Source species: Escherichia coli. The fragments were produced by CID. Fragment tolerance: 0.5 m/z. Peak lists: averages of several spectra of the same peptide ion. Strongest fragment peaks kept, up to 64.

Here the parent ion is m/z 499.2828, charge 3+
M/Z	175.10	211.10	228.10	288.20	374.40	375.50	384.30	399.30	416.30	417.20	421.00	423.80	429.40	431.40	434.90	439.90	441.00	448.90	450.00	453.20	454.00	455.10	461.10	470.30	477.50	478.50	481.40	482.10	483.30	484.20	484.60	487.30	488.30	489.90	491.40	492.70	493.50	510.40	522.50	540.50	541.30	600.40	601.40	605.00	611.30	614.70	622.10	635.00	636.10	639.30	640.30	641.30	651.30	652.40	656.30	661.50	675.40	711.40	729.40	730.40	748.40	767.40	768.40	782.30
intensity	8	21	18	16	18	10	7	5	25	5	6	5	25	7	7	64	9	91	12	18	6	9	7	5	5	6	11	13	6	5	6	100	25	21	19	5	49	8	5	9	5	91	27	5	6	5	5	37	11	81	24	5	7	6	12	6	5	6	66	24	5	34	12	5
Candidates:
1. ARPQGEKELAQLR, 99%
Formula: C63H110N22O20 | Theoretical neutral mass: 1494.8267 Da | Bond coverage: 10 of 12 | From protein: Oligopeptidase A (prlC, P27298) | Protein positions: 305-317 | Taxon: Escherichia coli
Peak labels:
mz,ion
487.30,y4
600.40,y5
448.90,b8++
639.30,b6
729.40,y6
439.90,b8-H2O++
493.50,prec-H2O+++
635.00,y11++
767.40,b7
601.40,y5 iso1
488.30,y4 iso1
429.40,y7++
416.30,y3
640.30,b6 iso1
730.40,y6 iso1
211.10,b2-NH3
228.10,b2
453.20,b4
288.20,y2
768.40,b7 iso1
510.40,b5
175.10,y1
384.30,b7++
711.40,y6-H2O
661.50,b12++
417.20,y3 iso1
470.30,y4-NH3
522.50,y9++
605.00,b11++